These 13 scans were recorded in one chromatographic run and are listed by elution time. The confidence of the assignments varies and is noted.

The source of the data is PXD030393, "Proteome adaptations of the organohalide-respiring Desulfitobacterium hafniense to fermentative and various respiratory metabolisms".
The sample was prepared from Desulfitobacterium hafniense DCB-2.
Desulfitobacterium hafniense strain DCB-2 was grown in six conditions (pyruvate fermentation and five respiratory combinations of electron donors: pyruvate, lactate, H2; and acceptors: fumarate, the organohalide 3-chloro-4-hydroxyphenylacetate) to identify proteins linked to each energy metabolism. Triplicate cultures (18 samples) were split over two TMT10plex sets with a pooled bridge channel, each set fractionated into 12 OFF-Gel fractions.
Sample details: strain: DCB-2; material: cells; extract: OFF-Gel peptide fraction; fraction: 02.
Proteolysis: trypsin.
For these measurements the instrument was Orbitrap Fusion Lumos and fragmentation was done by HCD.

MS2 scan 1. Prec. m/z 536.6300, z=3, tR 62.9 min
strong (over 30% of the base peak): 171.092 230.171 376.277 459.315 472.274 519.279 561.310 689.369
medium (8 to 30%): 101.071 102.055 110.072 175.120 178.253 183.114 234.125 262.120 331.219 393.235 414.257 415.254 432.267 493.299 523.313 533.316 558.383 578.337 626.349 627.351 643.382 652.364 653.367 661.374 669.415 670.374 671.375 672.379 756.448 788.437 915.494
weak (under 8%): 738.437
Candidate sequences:
- [+229.1629]-TTEQVS[-18.0106]EVM[+15.9949]K[+229.1629] 45%
- [+229.1629]-TTEQVSE[-18.0106]VM[+15.9949]K[+229.1629] 40%
Interpreted peaks, taking the likeliest candidate:
230.171  cleaved tag
689.369  b4
561.310  b3
459.315  y2-CH4SO
376.277  y1
523.313  y2
432.267  b2
661.374  a4
533.316  a3
331.219  b1
756.448  y5-CH4SO
788.437  b5
558.383  y3-CH4SO
102.055  Imm-E
414.257  b2-H2O
101.071  Imm-Q

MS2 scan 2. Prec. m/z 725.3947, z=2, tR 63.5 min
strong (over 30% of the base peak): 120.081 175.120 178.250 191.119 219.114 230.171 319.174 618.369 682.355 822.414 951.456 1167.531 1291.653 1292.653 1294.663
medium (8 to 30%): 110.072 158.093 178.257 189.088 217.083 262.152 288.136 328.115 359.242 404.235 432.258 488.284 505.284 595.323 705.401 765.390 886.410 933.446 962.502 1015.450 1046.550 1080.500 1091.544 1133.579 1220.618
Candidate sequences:
- [+229.1629]-SSTLSQEEALR 99%
PTMs: a TMT 6/10/11-plex tag on the N-terminus
Molecular formula: C57[13C]4H105N16[15N]O23
Calculated monoisotopic mass: 1448.7674 Da
Precursor error: +5.1 ppm
Matched intensity: 24%
Peptide ends: one end was not made by the enzyme
Interpreted peaks:
230.171  cleaved tag
175.120  y1
618.369  b4
488.284  y4
962.502  b7
1091.544  b8
505.284  b3
705.401  b5
359.242  y3
404.235  b2
1133.579  y10
1046.550  y9
158.093  y1-NH3

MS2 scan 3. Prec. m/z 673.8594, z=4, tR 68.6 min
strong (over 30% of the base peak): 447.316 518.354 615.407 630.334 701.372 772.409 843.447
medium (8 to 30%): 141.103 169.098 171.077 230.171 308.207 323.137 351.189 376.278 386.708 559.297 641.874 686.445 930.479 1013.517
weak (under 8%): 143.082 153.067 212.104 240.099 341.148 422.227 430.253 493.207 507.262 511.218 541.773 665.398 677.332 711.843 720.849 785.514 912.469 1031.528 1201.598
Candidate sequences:
- [+229.1629]-AEEAAAASTST[-18.0106]STSTSTAAVAPAAK[+229.1629] 15%
- [+229.1629]-AEEAAAASTSTST[-18.0106]STSTAAVAPAAK[+229.1629] 10%
- [+229.1629]-AEEAAAASTSTSTST[-18.0106]STAAVAPAAK[+229.1629] 10%
- [+229.1629]-AEEAAAASTSTSTSTST[-18.0106]AAVAPAAK[+229.1629] 10%
- something else 55%
Interpreted peaks, taking the likeliest candidate:
615.407  y4
701.372  b5
772.409  b6
843.447  b7
447.316  y2
518.354  y3
630.334  b4
376.278  y1
308.207  y4²⁺
230.171  cleaved tag
686.445  y5
559.297  b3
141.103  internal-AP-CO
930.479  b8
169.098  internal-AP
1013.517  b9-H2O
171.077  internal-ST[-18.0106]
1031.528  b9
912.469  b8-H2O
430.253  b2
143.082  internal-AA
153.067  internal-ST[-18.0106]-H2O
785.514  y6
1201.598  b11

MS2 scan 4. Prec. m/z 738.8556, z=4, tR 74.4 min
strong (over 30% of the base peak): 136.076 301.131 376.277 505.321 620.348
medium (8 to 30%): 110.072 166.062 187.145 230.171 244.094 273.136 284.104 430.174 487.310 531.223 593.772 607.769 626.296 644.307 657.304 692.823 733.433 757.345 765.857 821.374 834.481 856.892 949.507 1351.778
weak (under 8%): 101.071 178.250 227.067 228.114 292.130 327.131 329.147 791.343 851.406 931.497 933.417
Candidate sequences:
- YHETIM[+15.9949]AASGHVAEQAYQDTLDEK[+229.1629] 99%
PTMs: oxidation on M6 and a TMT 6/10/11-plex tag on K24
Molecular formula: C124[13C]4H195N32[15N]O45S
Calculated monoisotopic mass: 2951.3810 Da
Precursor error: +4.2 ppm
Matched intensity: 87%
Interpreted peaks:
620.348  y3
301.131  b2
136.076  Imm-Y
505.321  y2
376.277  y1
733.433  y4
430.174  b3
110.072  Imm-H
230.171  cleaved tag
949.507  y6
607.769  b11²⁺
821.374  b15²⁺
834.481  y5
273.136  a2
487.310  y2-H2O
757.345  b14²⁺
856.892  b16²⁺
692.823  b13²⁺
531.223  b4
644.307  b5
626.296  b5-H2O
657.304  b12²⁺
244.094  internal-QD
101.071  Imm-Q
292.130  internal-YQ
931.497  y6-H2O
791.343  b6
933.417  b8
329.147  internal-AEQ

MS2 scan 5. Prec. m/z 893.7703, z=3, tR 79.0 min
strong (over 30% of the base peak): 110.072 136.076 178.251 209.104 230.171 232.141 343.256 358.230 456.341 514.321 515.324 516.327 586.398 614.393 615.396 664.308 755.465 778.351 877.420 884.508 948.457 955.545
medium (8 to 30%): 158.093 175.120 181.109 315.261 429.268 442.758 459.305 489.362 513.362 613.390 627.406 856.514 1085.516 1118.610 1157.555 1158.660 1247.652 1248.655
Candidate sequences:
- [+229.1629]-LLGNQEAYEQM[+15.9949]AHAVNPYGDGR at M+1 98%
PTMs: a TMT 6/10/11-plex tag on the N-terminus and oxidation on M11
Molecular formula: C112[13C]4H177N32[15N]O38S
Calculated monoisotopic mass: 2677.2758 Da
Matched intensity: 65%
Interpreted peaks:
232.141  y2
230.171  cleaved tag
136.076  Imm-Y
110.072  Imm-H
955.545  b7
664.308  y6
884.508  b6
948.457  y9
343.256  b1
456.341  b2
778.351  y7
755.465  b5
209.104  internal-AH
877.420  y8
627.406  b4
513.362  b3
1118.610  b8
315.261  a1
175.120  y1
1085.516  y10
1248.655  b9 isotope
1247.652  b9
1157.555  b19-H2O²⁺
158.093  y1-NH3
181.109  internal-AH-CO
856.514  a6

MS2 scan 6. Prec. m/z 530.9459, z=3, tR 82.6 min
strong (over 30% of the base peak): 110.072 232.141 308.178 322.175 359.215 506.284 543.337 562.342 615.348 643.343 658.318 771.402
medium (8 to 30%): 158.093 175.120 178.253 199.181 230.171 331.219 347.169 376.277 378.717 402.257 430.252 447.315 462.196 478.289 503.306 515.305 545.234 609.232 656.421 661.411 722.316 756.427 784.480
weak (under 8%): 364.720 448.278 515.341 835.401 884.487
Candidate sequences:
- [+229.1629]-EFHIILM[+15.9949]DN[+0.9840]GR 99%
PTMs: a TMT 6/10/11-plex tag on the N-terminus, oxidation on M7 and deamidation on N9
Molecular formula: C67[13C]4H112N17[15N]O21S
Calculated monoisotopic mass: 1589.8075 Da
Precursor error: +5.3 ppm
Matched intensity: 68%
Interpreted peaks:
643.343  b3
506.284  b2
232.141  y2
322.175  b3²⁺
110.072  Imm-H
658.318  y6-CH4SO
359.215  b1
771.402  y7-CH4SO
615.348  a3
230.171  cleaved tag
347.169  y3
545.234  y5-CH4SO
478.289  a2
378.717  b4²⁺
722.316  y6
175.120  y1
756.427  b4
331.219  a1
462.196  y4
158.093  y1-NH3
609.232  y5
884.487  y8-CH4SO
835.401  y7

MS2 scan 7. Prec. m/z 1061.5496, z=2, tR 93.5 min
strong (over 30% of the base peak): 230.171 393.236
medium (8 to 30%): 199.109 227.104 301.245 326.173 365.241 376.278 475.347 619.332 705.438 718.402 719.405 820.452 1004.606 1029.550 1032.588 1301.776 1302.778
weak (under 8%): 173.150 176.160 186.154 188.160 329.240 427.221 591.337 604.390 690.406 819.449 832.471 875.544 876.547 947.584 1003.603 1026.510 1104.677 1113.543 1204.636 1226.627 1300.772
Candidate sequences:
- [+229.1629]-VM[+15.9949]NAQEGDSLPVSAFVGR 60%
- something else 40%
Interpreted peaks:
230.171  cleaved tag
619.332  y6-NH3
1032.588  y10
301.245  a1
718.402  y7-NH3
1029.550  p-CH4SO²⁺
832.471  y8
329.240  b1
1026.510  b8-CH4SO
1204.636  y12
1113.543  b9-CH4SO
1226.627  b10-CH4SO

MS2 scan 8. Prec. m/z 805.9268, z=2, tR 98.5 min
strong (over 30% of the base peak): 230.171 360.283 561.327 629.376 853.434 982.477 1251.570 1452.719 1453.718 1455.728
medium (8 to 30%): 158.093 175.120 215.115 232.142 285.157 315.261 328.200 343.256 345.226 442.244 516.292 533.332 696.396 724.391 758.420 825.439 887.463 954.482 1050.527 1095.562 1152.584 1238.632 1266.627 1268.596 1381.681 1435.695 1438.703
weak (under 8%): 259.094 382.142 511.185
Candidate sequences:
- [+229.1629]-IW[+31.9898]YEELGNLGR 90%
PTMs: a TMT 6/10/11-plex tag on the N-terminus and dioxidation on W2
Molecular formula: C70[13C]4H112N17[15N]O22
Calculated monoisotopic mass: 1609.8303 Da
Precursor error: +5.4 ppm
Matched intensity: 80%
Interpreted peaks:
1251.570  y10-NH3
230.171  cleaved tag
982.477  b5
853.434  b4
629.376  y6
561.327  b2
175.120  y1
315.261  a1
1152.584  b7
758.420  y7
1266.627  b8
1050.527  y9
1268.596  y10
343.256  b1
724.391  b3
954.482  a5
1095.562  b6
696.396  a3
158.093  y1-NH3
887.463  y8
825.439  a4
516.292  y5
285.157  internal-LGN
442.244  y4-NH3
533.332  a2
215.115  y2-NH3
232.142  y2
345.226  y3
1238.632  a8
328.200  y3-NH3
382.142  internal-W[+31.9898]Y
511.185  internal-W[+31.9898]YE
259.094  internal-EE

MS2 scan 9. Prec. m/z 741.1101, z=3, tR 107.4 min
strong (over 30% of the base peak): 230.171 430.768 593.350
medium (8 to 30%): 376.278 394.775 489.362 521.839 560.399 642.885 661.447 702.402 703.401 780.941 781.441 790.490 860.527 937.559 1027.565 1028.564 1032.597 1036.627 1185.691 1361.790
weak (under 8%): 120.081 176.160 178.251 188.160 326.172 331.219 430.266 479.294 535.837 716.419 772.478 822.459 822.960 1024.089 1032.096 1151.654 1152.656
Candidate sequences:
- [+229.1629]-TGK[+229.1629]DPIDVFETALK[+229.1629] 75%
- something else 25%
Interpreted peaks:
430.768  b4²⁺
593.350  b7²⁺
230.171  cleaved tag
376.278  y1
661.447  y4
489.362  y2
937.559  y6
1361.790  y10
560.399  y3
1036.627  y7
860.527  b4
790.490  y5
642.885  b8²⁺
781.441  b10²⁺ isotope
1185.691  b7
780.941  b10²⁺
535.837  b6²⁺
716.419  b9²⁺
1152.656  y8 isotope
120.081  Imm-F
326.172  internal-DPI
1151.654  y8
822.960  b11-H2O²⁺ isotope
331.219  b1
822.459  b11-H2O²⁺
479.294  b5²⁺
772.478  y5-H2O

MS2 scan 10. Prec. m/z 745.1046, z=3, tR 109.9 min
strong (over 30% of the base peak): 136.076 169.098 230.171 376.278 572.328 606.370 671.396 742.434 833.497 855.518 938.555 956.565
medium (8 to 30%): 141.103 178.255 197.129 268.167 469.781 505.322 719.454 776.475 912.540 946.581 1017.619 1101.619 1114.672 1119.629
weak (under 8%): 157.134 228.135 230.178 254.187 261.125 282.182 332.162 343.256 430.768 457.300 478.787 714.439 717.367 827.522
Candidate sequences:
- [+229.1629]-LNDVAITYPAIGGLTEK[+229.1629] 99%
PTMs: a TMT 6/10/11-plex tag on the N-terminus and a TMT 6/10/11-plex tag on K17
Molecular formula: C96[13C]8H171N21[15N]2O30
Calculated monoisotopic mass: 2232.2771 Da
Precursor error: +6.6 ppm
Matched intensity: 90%
Peptide ends: one end was not made by the enzyme
Interpreted peaks:
742.434  b5
572.328  b3
833.497  y6
938.555  b7-H2O
136.076  Imm-Y
671.396  b4
606.370  y3
855.518  b6
956.565  b7
376.278  y1
169.098  internal-PA
230.171  cleaved tag
1114.672  y9
505.322  y2
776.475  y5
141.103  internal-PA-CO
946.581  y7
1101.619  b8-H2O
1119.629  b8
1017.619  y8
719.454  y4
714.439  a5
261.125  internal-YP
228.135  internal-IGG
457.300  b2
282.182  internal-PAI
827.522  a6
343.256  b1
332.162  internal-YPA

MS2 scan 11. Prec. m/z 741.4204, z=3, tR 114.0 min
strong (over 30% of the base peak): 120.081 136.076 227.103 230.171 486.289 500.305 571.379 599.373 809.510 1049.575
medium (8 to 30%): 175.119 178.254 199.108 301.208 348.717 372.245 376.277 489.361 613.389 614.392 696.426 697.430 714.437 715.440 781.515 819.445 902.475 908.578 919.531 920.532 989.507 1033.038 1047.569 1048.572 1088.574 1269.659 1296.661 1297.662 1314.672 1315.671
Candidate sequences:
- [+229.1629]-AANIPLVPEVSPP[+15.9949]QELFR 35%
- [+229.1629]-AANIPLVPEVSP[+15.9949]PQELFR 35%
- something else 30%
Interpreted peaks, taking the likeliest candidate:
599.373  b4
486.289  b3
809.510  b6
120.081  Imm-F
571.379  a4
230.171  cleaved tag
1297.662  y11-H2O isotope
696.426  b5
902.475  y7
175.119  y1
1296.661  y11-H2O
989.507  y8
1315.671  y11 isotope
301.208  b1
781.515  a6
372.245  b2
908.578  b7
1088.574  y9
1314.672  y11

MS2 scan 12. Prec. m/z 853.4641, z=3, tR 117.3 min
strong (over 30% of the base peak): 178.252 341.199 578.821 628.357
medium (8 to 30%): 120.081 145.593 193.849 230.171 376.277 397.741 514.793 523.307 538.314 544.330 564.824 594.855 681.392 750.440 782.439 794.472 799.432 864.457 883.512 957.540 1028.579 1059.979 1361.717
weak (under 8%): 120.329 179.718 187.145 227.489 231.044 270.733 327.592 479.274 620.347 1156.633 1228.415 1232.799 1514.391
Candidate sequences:
- [+229.1629]-SLNHIYAQVINDELGVTLATAS 90%
PTMs: a TMT 6/10/11-plex tag on the N-terminus
Molecular formula: C110[13C]4H185N28[15N]O37
Calculated monoisotopic mass: 2557.3591 Da
Precursor error: +4.5 ppm
Matched intensity: 45%
Peptide ends: one end was not made by the enzyme
Interpreted peaks:
578.821  b8²⁺
341.199  b4²⁺
628.357  b9²⁺
681.392  b4
514.793  b7²⁺
544.330  b3
230.171  cleaved tag
1028.579  b7
957.540  b6
794.472  b5
397.741  b5²⁺
799.432  b12²⁺
1156.633  b8
479.274  b6²⁺

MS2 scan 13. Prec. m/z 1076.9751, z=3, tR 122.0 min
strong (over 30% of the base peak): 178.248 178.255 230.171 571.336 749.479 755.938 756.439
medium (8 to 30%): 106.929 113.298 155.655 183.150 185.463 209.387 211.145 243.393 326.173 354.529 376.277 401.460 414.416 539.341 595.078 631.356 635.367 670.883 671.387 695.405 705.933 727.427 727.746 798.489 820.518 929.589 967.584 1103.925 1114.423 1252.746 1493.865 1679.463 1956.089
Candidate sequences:
- [+229.1629]-NK[+100.0160]K[+229.1629]PDQAIGIIPIDSIFAPIYK[+229.1629] 75%
- something else 25%
Interpreted peaks:
749.479  y4
756.439  b9²⁺ isotope
755.938  b9²⁺
571.336  b5²⁺
230.171  cleaved tag
671.387  b7²⁺ isotope
326.173  internal-PID
635.367  b6²⁺
539.341  y2
670.883  b7²⁺
967.584  y6
376.277  y1
820.518  y5
929.589  b3
727.427  b8²⁺